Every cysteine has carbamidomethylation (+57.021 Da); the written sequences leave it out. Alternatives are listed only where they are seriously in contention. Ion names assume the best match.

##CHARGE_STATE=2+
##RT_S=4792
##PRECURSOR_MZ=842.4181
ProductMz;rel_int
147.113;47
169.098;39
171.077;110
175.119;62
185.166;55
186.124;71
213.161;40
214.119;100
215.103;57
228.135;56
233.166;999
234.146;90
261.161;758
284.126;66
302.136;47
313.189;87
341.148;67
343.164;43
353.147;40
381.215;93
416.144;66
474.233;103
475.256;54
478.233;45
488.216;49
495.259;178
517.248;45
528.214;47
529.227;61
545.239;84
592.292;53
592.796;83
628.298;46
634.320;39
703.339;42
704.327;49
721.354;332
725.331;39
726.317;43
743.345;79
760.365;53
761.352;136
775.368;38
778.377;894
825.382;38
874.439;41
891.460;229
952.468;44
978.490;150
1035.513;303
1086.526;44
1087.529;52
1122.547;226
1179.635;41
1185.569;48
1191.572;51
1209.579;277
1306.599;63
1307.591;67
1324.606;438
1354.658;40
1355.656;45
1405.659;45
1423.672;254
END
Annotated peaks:
mz,ion
233.166,a2+
778.377,y7+
261.161,b2+
1324.606,y13+
721.354,y6+
1035.513,y10+
1209.579,y12+
1423.672,y14+
891.460,y8+
1122.547,y11+
495.259,y4+
978.490,y9+
761.352,y7-NH3+
381.215,y3+
234.146,y2+
341.148,internal PEN
1307.591,y13-NH3+
284.126,internal GPE
1306.599,y13-H2O+
215.103,internal VD
185.166,internal LV-CO
475.256,b4+
760.365,y7-H2O+
1191.572,y12-H2O+
704.327,y6-NH3+
488.216,internal PENF
302.136,internal VDS
147.113,y1+
1405.659,y14-H2O+
478.233,y4-NH3+
703.339,y6-H2O+
874.439,y8-NH3+
213.161,internal LV
775.368,b8-H2O+
Proposed peptide: FLVDSSGSIGPENFSK
P(correct): 0.99
Modified residues: none; Formula: C75H114N18O26; Calculated mass: 1682.8152 Da; Mass error: +3.8 ppm; Cleavages seen: 13 of 15; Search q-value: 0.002; Precursor neutral mass: 1682.822 Da; Order taken from the database: F1-L2, P11-E12

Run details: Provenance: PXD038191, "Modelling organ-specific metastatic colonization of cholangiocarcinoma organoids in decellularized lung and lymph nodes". Sample origin: Homo sapiens. Recorded for this sample: material: decellularized lung tissue. Protease for the digest: trypsin. Fragmentation was carried out by HCD, with Orbitrap Fusion Lumos as the instrument.